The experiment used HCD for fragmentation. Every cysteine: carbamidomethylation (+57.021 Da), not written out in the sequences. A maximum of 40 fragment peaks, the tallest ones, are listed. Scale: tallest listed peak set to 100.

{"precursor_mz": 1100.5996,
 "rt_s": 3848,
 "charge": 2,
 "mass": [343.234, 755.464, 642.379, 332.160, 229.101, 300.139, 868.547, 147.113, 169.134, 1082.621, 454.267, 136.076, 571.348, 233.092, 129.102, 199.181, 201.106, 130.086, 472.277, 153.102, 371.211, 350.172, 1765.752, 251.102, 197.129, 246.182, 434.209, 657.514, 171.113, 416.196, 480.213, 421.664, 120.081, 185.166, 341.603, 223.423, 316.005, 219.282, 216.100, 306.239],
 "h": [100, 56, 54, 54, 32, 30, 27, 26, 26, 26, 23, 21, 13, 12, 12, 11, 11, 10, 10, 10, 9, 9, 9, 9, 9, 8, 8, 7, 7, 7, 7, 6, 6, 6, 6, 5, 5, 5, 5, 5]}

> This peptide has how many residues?
It contains 20 residues.

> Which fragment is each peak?
  129.102 y1-H2O
  130.086 y1-NH3
  136.076 Y immonium
  147.113 y1
  169.134 internal PV-CO
  171.113 internal AV
  197.129 internal PV
  201.106 internal PM-CO
  229.101 internal PM
  233.092 b2-H2O
  246.182 y2
  251.102 b2
  300.139 internal PMA
  332.160 b3-H2O
  343.234 y3
  350.172 b3
  454.267 y4-H2O
  472.277 y4
  571.348 y5
  642.379 y6
  755.464 y7
  868.547 y8

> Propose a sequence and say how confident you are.
1. YSVLPMAVEQDVLIAVEPVK, 0.99

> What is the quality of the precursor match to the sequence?
Error -0.7 ppm vs. calculated m/z 1100.6003.

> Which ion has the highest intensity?
m/z 343.234 is y3: the last 3 residues (PVK), charge 1+.

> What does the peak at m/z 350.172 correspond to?
The peak at m/z 350.172 is b3: the first 3 residues (YSV), charge 1+.

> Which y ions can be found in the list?
y1, y2, y3, y4, y5, y6, y7 and y8.